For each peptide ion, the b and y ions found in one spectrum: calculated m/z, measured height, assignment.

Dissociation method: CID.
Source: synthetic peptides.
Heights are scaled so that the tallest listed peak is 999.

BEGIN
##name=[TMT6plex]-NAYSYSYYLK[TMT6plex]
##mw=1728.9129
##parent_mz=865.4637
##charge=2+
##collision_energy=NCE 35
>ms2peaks
344.213(490) b1;376.276(619) y1
415.250(569) b2;489.360(440) y2
533.295(40) y6^2;578.314(559) b3
652.423(569) y3;658.342(20) y8^2
665.346(380) b4;815.486(999) y4
828.409(490) b5;902.518(589) y5
915.441(310) b6;1065.582(420) y6
1078.504(270) b7;1152.614(709) y7
1241.568(420) b8;1315.677(450) y8
1354.652(290) b9;1386.714(240) y9
END

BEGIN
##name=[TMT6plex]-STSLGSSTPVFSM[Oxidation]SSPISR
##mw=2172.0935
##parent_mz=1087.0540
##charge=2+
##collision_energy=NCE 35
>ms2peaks
317.202(80) b1;418.250(140) b2
472.288(240) y4;505.282(380) b3
559.320(160) y5;563.782(20) y10^2
618.366(500) b4;646.352(140) y6
675.387(340) b5;762.419(460) b6
793.387(60) y7;849.452(360) b7
878.433(40) y17^2;880.419(260) y8
950.499(999) b8;1027.488(400) y9
1047.552(40) b9;1126.556(40) y10
1146.620(480) b10;1223.609(799) y11
1293.689(440) b11;1324.657(260) y12
1380.721(200) b12;1411.689(220) y13
1498.721(200) y14;1527.756(80) b13
1555.742(500) y15;1614.788(80) b14
1668.826(140) y16;1701.820(180) b15
1755.858(140) y17;1798.873(40) b16
1856.906(20) y18;1911.957(20) b17
1998.989(80) b18
END

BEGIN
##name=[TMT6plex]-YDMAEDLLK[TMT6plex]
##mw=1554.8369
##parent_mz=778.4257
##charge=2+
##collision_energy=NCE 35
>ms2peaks
376.276(330) y1;393.234(140) b1
489.360(200) y2;508.260(709) b2
602.444(999) y3;639.301(160) b3
710.338(160) b4;717.471(230) y4
839.381(190) b5;846.513(150) y5
917.551(180) y6;954.408(969) b6
1048.591(619) y7;1067.492(220) b7
1163.618(210) y8;1180.576(220) b8
END

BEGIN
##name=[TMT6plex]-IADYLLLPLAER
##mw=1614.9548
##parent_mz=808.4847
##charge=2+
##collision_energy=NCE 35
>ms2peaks
343.254(160) b1;375.199(10) y3
414.291(100) b2;529.318(869) b3
585.336(270) y5;692.382(290) b4
698.420(160) y6;811.504(30) y7
918.550(420) b6;924.588(150) y8
1031.634(410) b7;1087.651(999) y9
1202.678(160) y10;1241.771(20) b9
1273.715(380) y11;1312.808(10) b10
1441.850(70) b11
END

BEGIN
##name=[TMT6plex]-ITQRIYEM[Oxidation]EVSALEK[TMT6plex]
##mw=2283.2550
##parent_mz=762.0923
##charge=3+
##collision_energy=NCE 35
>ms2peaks
376.276(666) y1;505.318(666) y2
567.329(500) b7^2;618.402(666) y3
689.440(500) y4;705.368(999) b9^2
728.462(166) b4;754.903(333) b10^2
776.472(833) y5;798.419(500) b11^2
833.937(500) b12^2;875.540(333) y6
890.479(500) b13^2;955.001(500) b14^2
971.511(500) y14^2
END

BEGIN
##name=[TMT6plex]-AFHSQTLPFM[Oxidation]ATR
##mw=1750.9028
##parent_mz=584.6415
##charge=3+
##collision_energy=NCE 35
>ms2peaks
293.171(62) b3^2;301.207(31) b1
336.687(83) b4^2;347.204(10) y3
369.684(166) y6^2;400.716(219) b5^2
426.226(31) y7^2;448.276(104) b2
451.240(395) b6^2;476.750(42) y8^2
494.239(94) y4;507.782(291) b7^2
556.309(42) b8^2;585.335(21) b3
629.843(10) b9^2;641.308(42) y5
652.824(10) y11^2;672.367(73) b4
703.360(21) b10^2;738.360(999) y6
738.879(406) b11^2;789.403(31) b12^2
800.425(21) b5;851.444(125) y7
901.473(10) b6;952.492(146) y8
1014.557(52) b7;1080.551(21) y9
END

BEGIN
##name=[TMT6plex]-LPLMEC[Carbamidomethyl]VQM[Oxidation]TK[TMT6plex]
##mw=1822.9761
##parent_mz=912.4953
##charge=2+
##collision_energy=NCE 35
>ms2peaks
343.254(559) b1;376.276(130) y1
440.307(20) b2;477.323(130) y2
553.391(110) b3;570.783(20) y7^2
624.359(80) y3;636.303(20) y8^2
684.432(320) b4;741.372(599) y10^2
752.417(140) y4;813.474(190) b5
851.486(90) y5;973.505(90) b6
1011.516(150) y6;1072.573(110) b7
1140.559(150) y7;1200.632(100) b8
1271.599(100) y8;1347.667(40) b9
1384.684(40) y9;1448.715(50) b10
1481.736(999) y10
END

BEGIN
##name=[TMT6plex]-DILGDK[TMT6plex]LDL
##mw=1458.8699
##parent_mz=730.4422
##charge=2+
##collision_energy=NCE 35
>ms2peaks
345.197(100) b1;458.281(70) b2
550.839(70) b6^2;571.365(80) b3
607.381(110) b7^2;628.387(20) b4
664.895(999) b8^2;717.471(200) y4
743.414(240) b5;832.498(10) y5
889.519(90) y6;1002.603(70) y7
1115.687(60) y8
END

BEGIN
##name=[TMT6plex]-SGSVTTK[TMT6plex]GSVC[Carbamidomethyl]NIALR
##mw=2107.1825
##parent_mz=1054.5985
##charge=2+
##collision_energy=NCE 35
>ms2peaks
317.202(21) b1;359.240(43) y3
374.224(75) b2;461.256(215) b3
472.324(97) y4;560.324(290) b4
586.367(129) y5;588.853(21) b8^2
632.369(54) b9^2;661.372(183) b5
673.892(97) y10^2;681.903(43) b10^2
724.416(118) y11^2;746.398(269) y6
761.919(86) b11^2;762.419(183) b6
774.940(193) y12^2;818.940(548) b12^2
824.474(161) y13^2;845.466(204) y7
867.990(226) y14^2;875.482(677) b13^2
896.501(548) y15^2;911.001(999) b14^2
932.498(183) y8;967.543(709) b15^2
989.520(827) y9;1119.677(451) b7
1176.699(140) b8;1263.731(140) b9
1346.778(322) y10;1362.799(183) b10
1447.825(344) y11;1522.830(54) b11
1548.873(634) y12;1636.873(129) b12
1647.941(129) y13;1734.973(54) y14
1749.957(140) b13;1791.995(193) y15
1820.994(183) b14;1934.078(398) b15
END

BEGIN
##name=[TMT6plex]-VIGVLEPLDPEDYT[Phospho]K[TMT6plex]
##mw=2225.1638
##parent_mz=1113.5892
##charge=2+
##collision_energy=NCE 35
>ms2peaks
329.239(53) b1;376.276(253) y1
442.323(107) b2;499.344(120) b3
557.290(80) y2;588.755(53) y7^2
598.413(226) b4;645.297(67) y8^2
711.497(266) b5;720.353(93) y3
758.344(67) y10^2;814.887(67) y11^2
835.380(253) y4;840.539(693) b6
864.421(53) y12^2;892.931(53) y13^2
937.592(53) b7;949.474(80) y14^2
964.423(360) y5;1050.676(453) b8
1061.475(626) y6;1165.703(999) b9
1176.502(40) y7;1262.756(27) b10
1289.586(120) y8;1386.639(213) y9
1391.798(67) b11;1506.825(173) b12
1628.766(40) y11;1669.889(40) b13
1727.834(13) y12;1784.856(27) y13
1850.903(53) b14;1897.940(27) y14
END